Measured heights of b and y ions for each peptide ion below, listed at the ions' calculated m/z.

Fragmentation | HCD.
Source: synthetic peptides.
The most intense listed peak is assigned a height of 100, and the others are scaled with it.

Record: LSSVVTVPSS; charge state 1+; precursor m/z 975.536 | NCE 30
193.082   4% "y2", 201.123   24% "b2", 288.155   9% "b3", 290.135   100% "y3", 387.224   50% "b4", 389.203   20% "y4", 486.292   43% "b5", 587.340   35% "b6", 686.408   17% "b7"

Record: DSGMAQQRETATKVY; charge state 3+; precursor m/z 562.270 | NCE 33
182.081   61% "y1", 203.066   98% "b2", 260.088   67% "b3", 281.150   54% "y2", 391.128   15% "b4", 409.245   24% "y3", 462.165   9% "b5", 484.264   20% "y8++", 510.292   11% "y4", 548.293   70% "y9++"
581.329   9% "y5", 612.323   37% "y10++", 647.841   100% "y11++", 682.377   4% "y6", 713.361   22% "y12++", 741.872   52% "y13++", 785.388   20% "y14++"

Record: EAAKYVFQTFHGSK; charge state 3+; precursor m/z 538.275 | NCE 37
147.113   48% "y1", 201.087   21% "b2", 214.616   9% "y4++", 234.145   16% "y2", 288.150   5% "y5++", 291.166   69% "y3", 338.674   6% "y6++", 400.219   8% "b4", 428.225   100% "y4", 476.238   8% "y8++"
563.282   13% "b5", 575.294   52% "y5", 607.304   5% "y10++", 662.351   23% "b6", 671.351   8% "y11++", 676.341   83% "y6", 742.388   4% "y13++", 804.400   29% "y7", 809.419   5% "b7", 951.468   34% "y8"
1050.537   13% "y9", 1213.600   10% "y10"

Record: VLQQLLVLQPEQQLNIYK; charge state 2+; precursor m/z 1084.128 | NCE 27
147.113   2% "y1", 213.160   4% "b2", 310.176   14% "y2", 341.218   13% "b3", 423.260   5% "y3", 469.277   15% "b4", 537.303   8% "y4", 582.361   39% "b5", 695.445   44% "b6", 794.513   40% "b7"
906.504   4% "y7", 907.598   21% "b8", 1035.656   9% "b9", 1132.600   100% "y9", 1260.658   32% "y10", 1373.742   47% "y11", 1472.811   28% "y12", 1585.895   19% "y13", 1698.979   4% "y14", 1827.037   1% "y15"

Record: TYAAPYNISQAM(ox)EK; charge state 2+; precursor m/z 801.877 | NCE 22
265.118   20% "b2", 276.155   1% "y2", 336.155   55% "b3", 407.193   36% "b4", 423.191   3% "y3", 494.228   4% "y4", 504.245   1% "b5", 598.784   57% "y10++", 622.286   3% "y5", 634.303   27% "y11++"
667.309   2% "b6", 669.822   14% "y12++", 709.319   16% "y6", 751.353   2% "y13++", 781.352   2% "b7", 822.403   5% "y7", 894.436   5% "b8", 936.445   7% "y8", 1099.509   4% "y9", 1196.562   100% "y10"
1267.599   13% "y11", 1338.636   13% "y12"

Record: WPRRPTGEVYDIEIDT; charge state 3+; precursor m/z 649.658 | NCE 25
120.066   10% "y1", 235.092   18% "y2", 348.177   2% "y3", 540.291   2% "b9++", 590.303   1% "y5", 621.823   3% "b10++", 679.336   28% "b11++", 735.878   24% "b12++", 800.399   100% "b13++", 856.941   45% "b14++"
914.455   21% "b15++"